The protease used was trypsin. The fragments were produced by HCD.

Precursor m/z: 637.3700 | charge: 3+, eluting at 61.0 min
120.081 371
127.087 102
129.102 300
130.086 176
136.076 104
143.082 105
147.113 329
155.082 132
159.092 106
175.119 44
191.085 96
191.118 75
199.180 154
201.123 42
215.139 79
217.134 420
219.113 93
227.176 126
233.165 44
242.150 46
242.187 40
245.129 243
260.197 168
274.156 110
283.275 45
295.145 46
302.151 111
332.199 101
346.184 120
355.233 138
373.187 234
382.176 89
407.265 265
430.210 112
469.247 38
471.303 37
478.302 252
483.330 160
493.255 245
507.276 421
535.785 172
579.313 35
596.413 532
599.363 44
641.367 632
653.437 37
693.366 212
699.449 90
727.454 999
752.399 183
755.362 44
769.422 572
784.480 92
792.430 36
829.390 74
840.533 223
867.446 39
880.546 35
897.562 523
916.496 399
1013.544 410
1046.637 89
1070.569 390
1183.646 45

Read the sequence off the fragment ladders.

From precursor m/z 637.3700 and charge 3+, the neutral mass comes to 1909.088 Da.

The y series is read from the C-terminus and starts from water plus a proton (19.018):
y1 147.113: +128.095 = K
y2 260.197: +113.084 = L/I
y3 407.265: +147.068 = F
y4 478.302: +71.037 = A
y5 641.367: +163.065 = Y
y6 769.422: +128.055 = Q
y7 916.496: +147.074 = F
y8 1013.544: +97.048 = P
y9 1070.569: +57.025 = G
y10 1183.646: +113.077 = L/I
Going from the last y ion to the whole peptide (MH+): 726.45 = a gap (residues unknown)

b series | from N-terminus | start H+ (1.007):
b2 242.187: +241.180 = a gap that fits K + L/I (order open)
b4 483.330: +241.143 = a gap that fits L/I + Q (order open)
b5 596.413: +113.083 = L/I
b6 727.454: +131.041 = M
b7 840.533: +113.079 = L/I
b8 897.562: +57.029 = G

Together the steps give [241.180 Da][241.143 Da]LMLGPFQYAFLK, with each open stretch written as its mass. L stands for leucine or isoleucine, which have the same mass.

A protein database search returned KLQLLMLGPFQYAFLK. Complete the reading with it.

241.180 = KL (calculated 241.179)
241.143 = QL (calculated 241.143)
Its calculated mass is 1909.090 Da, and the precursor gives 1909.088.

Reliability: 0.99
Annotated peaks: y1 = 147.11; y2 = 260.20; y3 = 407.27; y4 = 478.30; y5 = 641.37; y6 = 769.42; y7 = 916.50; y8 = 1013.54; y8++ = 507.28; y9 = 1070.57; y9++ = 535.79; y10 = 1183.65; b2 = 242.19; b4 = 483.33; b5 = 596.41; b6 = 727.45; b7 = 840.53; b8 = 897.56; y1-H2O = 129.10; y1-NH3 = 130.09; y6-NH3 = 752.40; b4-H2O++ = 233.17; GP-CO internal = 127.09; GP internal = 155.08; AF-CO internal = 191.12; LL-CO internal = 199.18; PF-CO internal = 217.13; AF internal = 219.11; LL internal = 227.18; LQ internal = 242.15; PF internal = 245.13; MLG internal = 302.15; AFL internal = 332.20; LQL internal = 355.23; PFQ internal = 373.19; YAF internal = 382.18; GPFQ internal = 430.21; LLML internal = 471.30; F immonium = 120.08; Y immonium = 136.08